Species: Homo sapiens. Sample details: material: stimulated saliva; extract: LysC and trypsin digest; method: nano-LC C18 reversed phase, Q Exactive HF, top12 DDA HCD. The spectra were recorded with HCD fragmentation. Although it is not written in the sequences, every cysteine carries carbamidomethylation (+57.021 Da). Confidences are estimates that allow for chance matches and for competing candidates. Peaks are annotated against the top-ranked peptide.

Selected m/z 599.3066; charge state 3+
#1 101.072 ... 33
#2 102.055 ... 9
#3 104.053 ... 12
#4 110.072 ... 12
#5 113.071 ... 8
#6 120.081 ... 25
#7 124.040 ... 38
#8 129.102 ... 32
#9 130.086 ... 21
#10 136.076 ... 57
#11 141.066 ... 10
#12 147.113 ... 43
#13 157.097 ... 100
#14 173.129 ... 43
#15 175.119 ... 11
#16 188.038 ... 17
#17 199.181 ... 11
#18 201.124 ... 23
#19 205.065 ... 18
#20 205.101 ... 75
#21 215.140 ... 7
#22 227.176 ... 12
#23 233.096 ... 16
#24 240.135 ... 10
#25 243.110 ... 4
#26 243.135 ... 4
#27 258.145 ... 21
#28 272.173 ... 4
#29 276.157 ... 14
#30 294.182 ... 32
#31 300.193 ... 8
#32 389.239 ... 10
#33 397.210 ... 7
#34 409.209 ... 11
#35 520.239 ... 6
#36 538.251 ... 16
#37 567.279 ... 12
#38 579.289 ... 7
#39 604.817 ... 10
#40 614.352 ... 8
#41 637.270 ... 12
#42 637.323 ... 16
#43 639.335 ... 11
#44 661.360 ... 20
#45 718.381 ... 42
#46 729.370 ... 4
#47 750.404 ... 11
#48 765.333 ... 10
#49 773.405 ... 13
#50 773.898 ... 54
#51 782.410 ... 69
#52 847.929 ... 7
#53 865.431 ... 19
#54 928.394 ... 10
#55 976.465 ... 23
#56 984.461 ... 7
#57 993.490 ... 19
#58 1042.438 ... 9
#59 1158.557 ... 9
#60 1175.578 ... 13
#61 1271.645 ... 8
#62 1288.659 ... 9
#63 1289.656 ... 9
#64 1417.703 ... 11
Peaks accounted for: 147.113 y1, 276.157 y2, 389.239 y3, 639.335 y5, 604.817 y10^2+, 661.360 y11^2+, 718.381 y12^2+, 782.410 y13^2+, 847.929 y14^2+, 233.096 b2, 579.289 b10^2+, 129.102 y1-H2O, 130.086 y1-NH3, 258.145 y2-H2O, 773.405 y13-H2O^2+, 773.898 y13-NH3^2+, 205.101 a2, 215.140 internal LE-CO, 243.110 internal QN, 243.135 internal LE, 101.072 Imm-Q, 102.055 Imm-E, 104.053 Imm-M, 136.076 Imm-Y
Assignment: TMQNLNDRLASYLEK (prob. 0.99)
Molecular formula: C76H126N22O26S; Matched intensity: 48%; Bonds covered: 9 of 14; Order not shown by the fragments: N6-A10, S11-Y12